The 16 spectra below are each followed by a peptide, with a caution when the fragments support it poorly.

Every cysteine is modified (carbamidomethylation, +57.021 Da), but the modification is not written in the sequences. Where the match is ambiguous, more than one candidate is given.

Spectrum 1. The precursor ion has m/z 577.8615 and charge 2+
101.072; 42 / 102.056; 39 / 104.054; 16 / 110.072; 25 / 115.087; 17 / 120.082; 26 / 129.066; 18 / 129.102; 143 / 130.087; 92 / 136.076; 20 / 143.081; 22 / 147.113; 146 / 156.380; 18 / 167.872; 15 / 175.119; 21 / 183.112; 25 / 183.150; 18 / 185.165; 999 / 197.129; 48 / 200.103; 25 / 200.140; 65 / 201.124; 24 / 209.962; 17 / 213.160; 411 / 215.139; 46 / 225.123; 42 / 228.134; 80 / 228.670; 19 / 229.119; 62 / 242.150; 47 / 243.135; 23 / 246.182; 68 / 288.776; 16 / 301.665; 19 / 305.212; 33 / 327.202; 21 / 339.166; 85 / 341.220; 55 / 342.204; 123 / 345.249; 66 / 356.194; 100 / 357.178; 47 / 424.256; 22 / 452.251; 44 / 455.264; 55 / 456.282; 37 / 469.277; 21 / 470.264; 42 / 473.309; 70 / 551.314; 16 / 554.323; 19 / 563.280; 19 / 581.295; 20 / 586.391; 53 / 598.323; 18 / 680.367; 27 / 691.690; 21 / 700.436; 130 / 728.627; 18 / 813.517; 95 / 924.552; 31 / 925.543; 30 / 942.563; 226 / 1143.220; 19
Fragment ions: y1 (147.113), y2 (246.182), y3 (345.249), y4 (473.309), y5 (586.391), y6 (700.436), y7 (813.517), y8 (942.563), b2 (213.160), b3 (342.204), y1-18 (129.102), y1-17 (130.087), y4-17 (456.282), y8-18 (924.552), y8-17 (925.543), b5-18 (551.314), a2 (185.165), internal LN-28 (200.140), internal VE-28 (201.124), internal EL-28 (215.139), internal EL-18 (225.123), internal LN (228.134), internal VE (229.119), internal LQ (242.150), internal EL (243.135), internal QVV (327.202), internal ELN-18 (339.166), internal LNL (341.220), internal NLQ (356.194), internal ELN (357.178), internal NLQV (455.264), internal LNLQ (469.277), internal ELNL (470.264), imm. Q (101.072), imm. E (102.056)
Interpretation: LVELNLQVVK - 0.99
PTMs: none
Taxon: Cupriavidus necator

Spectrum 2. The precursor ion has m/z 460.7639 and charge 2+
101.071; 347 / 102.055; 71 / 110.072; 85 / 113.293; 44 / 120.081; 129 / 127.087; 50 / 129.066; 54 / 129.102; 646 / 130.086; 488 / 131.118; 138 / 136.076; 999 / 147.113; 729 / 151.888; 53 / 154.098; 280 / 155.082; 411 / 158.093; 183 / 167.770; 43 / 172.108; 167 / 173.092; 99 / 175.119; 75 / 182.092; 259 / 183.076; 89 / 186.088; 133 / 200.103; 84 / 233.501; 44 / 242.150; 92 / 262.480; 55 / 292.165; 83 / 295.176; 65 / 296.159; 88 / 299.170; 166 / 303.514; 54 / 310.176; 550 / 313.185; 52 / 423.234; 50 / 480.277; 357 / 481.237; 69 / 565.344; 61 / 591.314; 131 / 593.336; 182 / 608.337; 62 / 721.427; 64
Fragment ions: y1 (147.113), y2 (310.176), y4 (480.277), y5 (608.337), y6 (721.427), b2 (200.103), b3 (313.185), y1-18 (129.102), y1-17 (130.086), y2-18 (292.165), y5-17 (591.314), b2-18 (182.092), b2-17 (183.076), b3-18 (295.176), b3-17 (296.159), b4-18 (423.234), b5-17 (481.237), b6-18 (593.336), a1 (101.071), a2 (172.108), internal QG-28 (158.093), internal QG (186.088), internal LQ (242.150), internal LQG (299.170), imm. Y (136.076)
Interpretation: QALQGLYK - 0.99
PTMs: none
Taxon: Cupriavidus necator

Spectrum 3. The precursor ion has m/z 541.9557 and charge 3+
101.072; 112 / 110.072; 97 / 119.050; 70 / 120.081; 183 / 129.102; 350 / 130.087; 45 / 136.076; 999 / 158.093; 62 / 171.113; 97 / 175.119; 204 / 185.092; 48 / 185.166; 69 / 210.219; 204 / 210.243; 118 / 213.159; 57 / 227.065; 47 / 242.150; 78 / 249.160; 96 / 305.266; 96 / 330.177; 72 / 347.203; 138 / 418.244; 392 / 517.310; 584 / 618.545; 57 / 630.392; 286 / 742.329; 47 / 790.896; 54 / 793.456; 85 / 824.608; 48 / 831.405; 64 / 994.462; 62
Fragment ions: y1 (175.119), y3 (347.203), y4 (418.244), y5 (517.310), y6 (630.392), y7 (793.456), b7 (831.405), b8 (994.462), y1-17 (158.093), y3-17 (330.177), internal VA (171.113), internal IV-28 (185.166), internal IV (213.159), internal QL (242.150), imm. Q (101.072), imm. Y (136.076)
Interpretation: M[Oxidation]KQLQDAYIVAATR - 0.90
PTMs: oxidation on M1

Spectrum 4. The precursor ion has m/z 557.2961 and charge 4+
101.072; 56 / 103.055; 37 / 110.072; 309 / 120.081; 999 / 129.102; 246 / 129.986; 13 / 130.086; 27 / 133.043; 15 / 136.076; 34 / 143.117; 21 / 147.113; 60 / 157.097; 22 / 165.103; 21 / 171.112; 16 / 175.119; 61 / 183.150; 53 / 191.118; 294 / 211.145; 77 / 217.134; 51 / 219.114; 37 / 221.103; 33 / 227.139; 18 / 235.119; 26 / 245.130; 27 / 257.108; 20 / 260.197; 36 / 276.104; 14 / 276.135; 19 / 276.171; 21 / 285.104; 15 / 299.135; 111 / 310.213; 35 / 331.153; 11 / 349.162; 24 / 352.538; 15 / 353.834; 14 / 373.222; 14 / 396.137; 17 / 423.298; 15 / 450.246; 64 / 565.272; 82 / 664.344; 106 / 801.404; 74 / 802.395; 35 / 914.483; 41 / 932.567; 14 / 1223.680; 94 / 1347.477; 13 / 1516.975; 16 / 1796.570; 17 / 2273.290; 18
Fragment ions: y1 (175.119), y3 (450.246), y4 (565.272), y5 (664.344), y6 (801.404), y7 (914.483), y10 (1223.680), b2 (219.114), a2 (191.118), internal PL-28 (183.150), internal PL (211.145), internal PF-28 (217.134), internal HP (235.119), internal PF (245.130), internal M[Oxidation]H-28 (257.108), internal QM[Oxidation] (276.104), internal FQ (276.135), internal FK (276.171), internal M[Oxidation]H (285.104), internal PLV (310.213), internal PFK (373.222), internal PLVL (423.298), imm. Q (101.072), imm. H (110.072), imm. F (120.081)
Interpretation: AFQM[Oxidation]HPFKPLVLHVDFQR - 0.90
PTMs: oxidation on M4
Taxon: Cupriavidus necator

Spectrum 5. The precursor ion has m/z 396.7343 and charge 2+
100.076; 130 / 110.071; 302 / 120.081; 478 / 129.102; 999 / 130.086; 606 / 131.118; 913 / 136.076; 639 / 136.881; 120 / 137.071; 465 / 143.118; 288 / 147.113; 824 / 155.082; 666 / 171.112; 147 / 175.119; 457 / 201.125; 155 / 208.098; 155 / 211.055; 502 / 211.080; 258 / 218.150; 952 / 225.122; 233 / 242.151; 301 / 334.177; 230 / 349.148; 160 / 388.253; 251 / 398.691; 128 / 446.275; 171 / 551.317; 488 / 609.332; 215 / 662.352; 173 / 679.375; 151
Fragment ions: y1 (147.113), y2 (218.150), y4 (388.253), y5 (551.317), y6 (679.375), b2 (242.151), y1-18 (129.102), y1-17 (130.086), y2-17 (201.125), y6-17 (662.352), b2-17 (225.122), internal GI-28 (143.118), internal GI (171.112), internal YGI (334.177), internal QYG (349.148), imm. Y (136.076)
Interpretation: IQYGIAK - 0.98
PTMs: none
Taxon: Cupriavidus necator

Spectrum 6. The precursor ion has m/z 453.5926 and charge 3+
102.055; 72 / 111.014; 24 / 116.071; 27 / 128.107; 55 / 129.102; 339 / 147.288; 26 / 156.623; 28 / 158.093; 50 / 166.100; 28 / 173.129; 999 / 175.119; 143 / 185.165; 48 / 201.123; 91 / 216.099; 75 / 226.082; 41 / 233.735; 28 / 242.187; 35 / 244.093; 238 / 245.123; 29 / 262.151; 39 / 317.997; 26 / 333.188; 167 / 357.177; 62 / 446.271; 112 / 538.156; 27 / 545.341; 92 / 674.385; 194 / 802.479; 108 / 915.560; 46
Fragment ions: y1 (175.119), y2 (262.151), y3 (333.188), y4 (446.271), y5 (545.341), y6 (674.385), y7 (802.479), y8 (915.560), b2 (201.123), y1-17 (158.093), y2-17 (245.123), a2 (173.129), internal NE-28 (216.099), internal NE-18 (226.082), internal IK (242.187), internal NE (244.093), internal LNE (357.177), imm. E (102.055)
Interpretation: SLNEIKEVLASR - 0.99
PTMs: none
Taxon: Cupriavidus necator

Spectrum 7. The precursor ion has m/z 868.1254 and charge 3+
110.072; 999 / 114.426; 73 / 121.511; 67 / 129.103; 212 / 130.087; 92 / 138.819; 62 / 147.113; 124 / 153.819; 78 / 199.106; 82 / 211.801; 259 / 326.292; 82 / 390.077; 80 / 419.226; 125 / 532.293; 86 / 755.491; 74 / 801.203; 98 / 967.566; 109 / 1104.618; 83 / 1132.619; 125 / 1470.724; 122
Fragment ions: y1 (147.113), y4 (419.226), y13 (1470.724), b4 (532.293), b10 (1132.619), y1-18 (129.103), y1-17 (130.087), imm. H (110.072)
Interpretation: DRFLPVGPLHPENEQLIDISGQK - 0.60

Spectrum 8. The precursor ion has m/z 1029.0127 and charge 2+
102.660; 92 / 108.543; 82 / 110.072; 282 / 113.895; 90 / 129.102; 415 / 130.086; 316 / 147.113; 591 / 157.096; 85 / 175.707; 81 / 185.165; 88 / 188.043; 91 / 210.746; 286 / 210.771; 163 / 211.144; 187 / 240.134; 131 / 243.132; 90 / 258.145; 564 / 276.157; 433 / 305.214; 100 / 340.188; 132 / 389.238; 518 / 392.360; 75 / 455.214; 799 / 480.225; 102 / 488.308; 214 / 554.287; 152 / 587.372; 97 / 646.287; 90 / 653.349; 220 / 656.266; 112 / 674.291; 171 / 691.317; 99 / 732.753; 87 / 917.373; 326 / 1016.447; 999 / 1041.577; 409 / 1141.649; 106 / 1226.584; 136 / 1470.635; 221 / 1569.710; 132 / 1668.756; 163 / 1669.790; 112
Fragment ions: y1 (147.113), y2 (276.157), y3 (389.238), y4 (488.308), y5 (587.372), y9 (1041.577), b7 (674.291), b9 (917.373), b10 (1016.447), b12 (1226.584), b14 (1470.635), b15 (1569.710), b16 (1668.756), y1-18 (129.102), y1-17 (130.086), y2-18 (258.145), b7-18 (656.266), internal PL (211.144), internal LE (243.132), internal PLE (340.188), internal PLED (455.214), internal PLEDVV (653.349), imm. H (110.072)
Interpretation: TGSSGFHQDVPLEDVVIEK - 0.99
PTMs: none
Taxon: Cupriavidus necator

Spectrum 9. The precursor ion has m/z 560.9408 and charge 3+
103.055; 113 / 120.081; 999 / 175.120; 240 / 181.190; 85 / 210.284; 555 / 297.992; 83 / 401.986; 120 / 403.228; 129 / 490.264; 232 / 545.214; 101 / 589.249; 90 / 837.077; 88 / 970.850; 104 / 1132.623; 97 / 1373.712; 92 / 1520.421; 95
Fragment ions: y1 (175.120), y3 (403.228), y4 (490.264), b5 (545.214), imm. F (120.081)
Interpretation: ATDQELSDFLASVER - 0.90
PTMs: none
Taxon: Cupriavidus necator

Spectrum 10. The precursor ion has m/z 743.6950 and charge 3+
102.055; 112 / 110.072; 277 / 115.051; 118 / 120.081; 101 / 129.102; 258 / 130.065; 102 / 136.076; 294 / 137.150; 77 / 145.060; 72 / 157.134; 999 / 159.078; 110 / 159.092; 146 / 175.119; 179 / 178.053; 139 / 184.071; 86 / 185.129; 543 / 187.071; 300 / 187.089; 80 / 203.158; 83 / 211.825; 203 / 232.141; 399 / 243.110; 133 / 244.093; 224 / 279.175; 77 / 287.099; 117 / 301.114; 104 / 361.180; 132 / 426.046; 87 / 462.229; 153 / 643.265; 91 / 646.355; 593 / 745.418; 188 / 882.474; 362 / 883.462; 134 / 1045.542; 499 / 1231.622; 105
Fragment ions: y1 (175.119), y2 (232.141), y3 (361.180), y4 (462.229), y6 (646.355), y7 (745.418), y8 (882.474), y9 (1045.542), y10 (1231.622), b2 (185.129), a2 (157.134), internal GG (115.051), internal AD-28 (159.078), internal AD (187.071), internal NQ (243.110), internal ADG (244.093), internal DGGG (287.099), internal ADGG (301.114), imm. E (102.055), imm. H (110.072), imm. Y (136.076), imm. W (159.092)
Interpretation: IADGGGEGVNQWYHVALTEGR - 0.99
PTMs: none
Taxon: Cupriavidus necator

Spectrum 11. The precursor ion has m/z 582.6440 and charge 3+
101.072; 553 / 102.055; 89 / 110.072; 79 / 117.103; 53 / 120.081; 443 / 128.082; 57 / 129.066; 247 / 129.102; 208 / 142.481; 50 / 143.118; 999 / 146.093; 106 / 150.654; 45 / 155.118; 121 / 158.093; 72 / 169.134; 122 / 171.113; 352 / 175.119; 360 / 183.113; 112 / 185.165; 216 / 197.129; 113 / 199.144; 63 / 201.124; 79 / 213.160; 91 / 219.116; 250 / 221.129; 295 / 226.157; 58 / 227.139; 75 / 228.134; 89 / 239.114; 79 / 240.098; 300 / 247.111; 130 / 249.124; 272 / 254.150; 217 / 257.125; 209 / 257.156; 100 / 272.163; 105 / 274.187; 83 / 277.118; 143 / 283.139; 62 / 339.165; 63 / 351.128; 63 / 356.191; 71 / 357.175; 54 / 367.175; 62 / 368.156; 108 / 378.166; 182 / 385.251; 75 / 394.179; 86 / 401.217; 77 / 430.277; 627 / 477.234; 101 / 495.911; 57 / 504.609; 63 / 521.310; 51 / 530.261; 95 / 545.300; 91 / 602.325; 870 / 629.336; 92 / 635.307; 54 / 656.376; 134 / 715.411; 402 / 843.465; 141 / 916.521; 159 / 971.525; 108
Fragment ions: y1 (175.119), y2 (274.187), y4 (430.277), y5 (545.300), y6 (602.325), y7 (715.411), y8 (843.465), y9 (971.525), b2 (171.113), b3 (272.163), y1-17 (158.093), b3-18 (254.150), b4-18 (401.217), b5-18 (530.261), a2 (143.118), internal VV (199.144), internal TF-28 (221.129), internal VQ (228.134), internal TF (249.124), internal QQ (257.125), internal FE (277.118), internal EVQ-18 (339.165), internal VQQ (356.191), internal EVQ (357.175), internal TFE (378.166), internal TFEV (477.234), imm. Q (101.072), imm. E (102.055), imm. F (120.081)
Interpretation: GLTFEVQQQLGDGVVR - 0.99
PTMs: none
Taxon: Cupriavidus necator

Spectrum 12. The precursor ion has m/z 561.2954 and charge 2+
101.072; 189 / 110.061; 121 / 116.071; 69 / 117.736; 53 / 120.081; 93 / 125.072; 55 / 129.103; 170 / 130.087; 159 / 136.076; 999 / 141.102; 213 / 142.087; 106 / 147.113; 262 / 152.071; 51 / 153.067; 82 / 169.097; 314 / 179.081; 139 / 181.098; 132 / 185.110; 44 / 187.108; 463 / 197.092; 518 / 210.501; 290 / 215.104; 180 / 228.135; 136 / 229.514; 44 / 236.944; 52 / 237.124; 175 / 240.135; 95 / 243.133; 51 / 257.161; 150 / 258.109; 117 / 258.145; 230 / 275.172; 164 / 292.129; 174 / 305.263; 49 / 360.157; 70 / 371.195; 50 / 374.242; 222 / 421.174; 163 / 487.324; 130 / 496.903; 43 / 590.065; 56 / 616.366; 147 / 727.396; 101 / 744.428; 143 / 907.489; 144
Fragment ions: y1 (147.113), y2 (275.172), y3 (374.242), y4 (487.324), y5 (616.366), y6 (744.428), y7 (907.489), b2 (215.104), y1-18 (129.103), y1-17 (130.087), y2-18 (257.161), y2-17 (258.145), y6-17 (727.396), b2-18 (197.092), b3-18 (360.157), a2 (187.108), internal VQ (228.135), internal EI (243.133), internal QE (258.109), internal YQ (292.129), internal QEI (371.195), internal YQE (421.174), imm. Q (101.072), imm. Y (136.076)
Interpretation: [Acetyl]-ATYQEIVQK - 0.99
PTMs: acetylation on the N-terminus
Taxon: Cupriavidus necator

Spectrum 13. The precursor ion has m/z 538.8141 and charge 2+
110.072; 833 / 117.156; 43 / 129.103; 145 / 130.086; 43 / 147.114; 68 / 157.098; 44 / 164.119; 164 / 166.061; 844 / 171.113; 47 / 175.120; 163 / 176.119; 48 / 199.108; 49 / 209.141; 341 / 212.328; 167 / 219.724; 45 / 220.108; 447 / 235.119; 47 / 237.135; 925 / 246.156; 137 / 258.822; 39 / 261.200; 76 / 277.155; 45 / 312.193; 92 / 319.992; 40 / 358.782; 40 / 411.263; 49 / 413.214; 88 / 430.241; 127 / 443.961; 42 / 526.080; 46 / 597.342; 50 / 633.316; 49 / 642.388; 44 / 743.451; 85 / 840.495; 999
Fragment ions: y1 (175.120), y4 (430.241), y6 (642.388), y7 (743.451), y8 (840.495), b2 (237.135), y4-17 (413.214), a2 (209.141), internal PT-28 (171.113), internal PT (199.108), internal HP (235.119), internal PTL (312.193), internal PTLV (411.263), imm. H (110.072)
Interpretation: VHPTLVPASR - 0.99
PTMs: none
Taxon: Cupriavidus necator

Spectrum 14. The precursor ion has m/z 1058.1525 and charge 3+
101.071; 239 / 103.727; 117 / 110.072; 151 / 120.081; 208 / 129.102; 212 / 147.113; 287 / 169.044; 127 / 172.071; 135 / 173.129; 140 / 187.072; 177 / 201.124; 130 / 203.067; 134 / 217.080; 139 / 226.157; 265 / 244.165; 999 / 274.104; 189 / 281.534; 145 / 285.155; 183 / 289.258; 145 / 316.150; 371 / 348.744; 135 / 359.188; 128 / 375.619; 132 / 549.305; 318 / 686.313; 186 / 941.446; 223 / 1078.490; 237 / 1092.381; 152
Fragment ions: y1 (147.113), y2 (244.165), y5 (549.305), y9 (941.446), y10 (1078.490), b2 (201.124), b3 (316.150), b7 (686.313), y1-18 (129.102), y2-18 (226.157), a2 (173.129), internal GN (172.071), internal DA (187.072), internal SD (203.067), internal ES (217.080), internal SDA (274.104), internal GNL (285.155), imm. Q (101.071), imm. H (110.072), imm. F (120.081)
Interpretation: LSDAQGNLIEESDEAM[Oxidation]VYLHGGYDGTFPK - 0.90
PTMs: oxidation on M16

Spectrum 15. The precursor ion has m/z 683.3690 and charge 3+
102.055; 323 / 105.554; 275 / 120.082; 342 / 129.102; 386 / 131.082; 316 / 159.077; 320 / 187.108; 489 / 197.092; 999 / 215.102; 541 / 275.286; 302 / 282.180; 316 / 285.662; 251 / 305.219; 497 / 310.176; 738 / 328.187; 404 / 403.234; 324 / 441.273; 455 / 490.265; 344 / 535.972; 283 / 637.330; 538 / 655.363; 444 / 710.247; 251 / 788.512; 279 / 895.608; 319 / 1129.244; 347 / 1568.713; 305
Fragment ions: y4 (403.234), y5 (490.265), y6 (637.330), b2 (215.102), b3 (328.187), b4 (441.273), b6 (655.363), y1-18 (129.102), b2-18 (197.092), b3-18 (310.176), a2 (187.108), internal SA-28 (131.082), internal SA (159.077), imm. E (102.055), imm. F (120.082)
Interpretation: [Acetyl]-ATILVDVVSAEASIFSGQAK - 0.90
PTMs: acetylation on the N-terminus
Taxon: Cupriavidus necator

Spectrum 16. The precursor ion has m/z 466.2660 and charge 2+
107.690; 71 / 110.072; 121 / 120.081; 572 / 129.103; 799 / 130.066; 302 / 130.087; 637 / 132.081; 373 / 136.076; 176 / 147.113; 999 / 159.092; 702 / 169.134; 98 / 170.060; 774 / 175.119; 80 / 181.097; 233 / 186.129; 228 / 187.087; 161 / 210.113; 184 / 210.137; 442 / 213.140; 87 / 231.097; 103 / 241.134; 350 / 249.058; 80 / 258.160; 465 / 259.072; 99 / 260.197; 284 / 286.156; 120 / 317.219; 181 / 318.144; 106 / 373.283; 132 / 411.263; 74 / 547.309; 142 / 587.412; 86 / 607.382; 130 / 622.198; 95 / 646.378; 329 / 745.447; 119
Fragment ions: y1 (147.113), y2 (260.197), y3 (317.219), y5 (547.309), y6 (646.378), y7 (745.447), b2 (286.156), y1-18 (129.103), y1-17 (130.087), a2 (258.160), internal TE (231.097), imm. W (159.092)
Interpretation: WVVTEGLK - 0.99
PTMs: none
Taxon: Cupriavidus necator

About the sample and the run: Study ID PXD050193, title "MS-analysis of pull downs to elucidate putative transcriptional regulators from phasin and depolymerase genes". The sample material stems from Cupriavidus necator H16. Cleaved with trypsin. Instrument used: Q Exactive HF. Fragments with a clear isotope pattern were recalculated as singly charged ions.